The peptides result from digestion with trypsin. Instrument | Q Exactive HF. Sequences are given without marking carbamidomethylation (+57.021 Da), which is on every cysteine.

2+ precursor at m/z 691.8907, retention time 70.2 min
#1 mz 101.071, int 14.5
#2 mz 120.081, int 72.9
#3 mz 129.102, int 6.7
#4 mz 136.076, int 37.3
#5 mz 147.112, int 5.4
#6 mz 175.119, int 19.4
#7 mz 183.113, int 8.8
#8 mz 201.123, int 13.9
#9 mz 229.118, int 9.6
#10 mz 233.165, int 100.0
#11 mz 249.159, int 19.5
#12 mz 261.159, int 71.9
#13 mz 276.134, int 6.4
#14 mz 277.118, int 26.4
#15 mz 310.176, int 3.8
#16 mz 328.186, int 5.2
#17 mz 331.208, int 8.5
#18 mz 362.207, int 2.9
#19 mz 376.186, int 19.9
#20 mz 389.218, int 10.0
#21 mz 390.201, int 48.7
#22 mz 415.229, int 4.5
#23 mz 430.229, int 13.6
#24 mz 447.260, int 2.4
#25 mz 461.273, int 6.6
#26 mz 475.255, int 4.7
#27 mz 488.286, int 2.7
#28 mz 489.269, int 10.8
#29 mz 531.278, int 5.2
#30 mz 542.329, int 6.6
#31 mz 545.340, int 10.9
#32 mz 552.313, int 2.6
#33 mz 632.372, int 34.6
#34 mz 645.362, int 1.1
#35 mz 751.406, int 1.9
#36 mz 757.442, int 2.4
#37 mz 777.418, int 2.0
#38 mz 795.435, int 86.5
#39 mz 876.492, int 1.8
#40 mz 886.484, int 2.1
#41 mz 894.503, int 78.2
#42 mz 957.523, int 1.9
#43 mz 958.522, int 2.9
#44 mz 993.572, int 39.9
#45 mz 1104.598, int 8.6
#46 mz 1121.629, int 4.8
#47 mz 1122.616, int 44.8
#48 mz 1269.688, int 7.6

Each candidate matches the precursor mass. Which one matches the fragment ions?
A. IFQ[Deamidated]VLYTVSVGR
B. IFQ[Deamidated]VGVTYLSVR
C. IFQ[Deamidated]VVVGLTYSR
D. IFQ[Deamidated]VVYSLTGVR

Option D.

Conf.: high, 99%
Matched peaks: F immonium 120.08, Y immonium 136.08, y1 175.12, int(SL-H2O) 183.11, int(SL) 201.12, int(Q[Deamidated]V) 229.12, a2 233.17, b2 261.16, int(FQ[Deamidated]) 277.12, int(Q[Deamidated]VV) 328.19, y3 331.21, a3 362.21, int(FQ[Deamidated]V) 376.19, y7-H2O^2+ 389.22, b3 390.20, y4-NH3 415.23, a4 461.27, int(FQ[Deamidated]VV) 475.26, y9-H2O^2+ 488.29, b4 489.27, y5 545.34, y6 632.37, b6 751.41, y7-H2O 777.42, y7 795.44, y8-H2O 876.49, y8 894.50, y9 993.57, y10-H2O 1104.60, y10 1122.62, y11 1269.69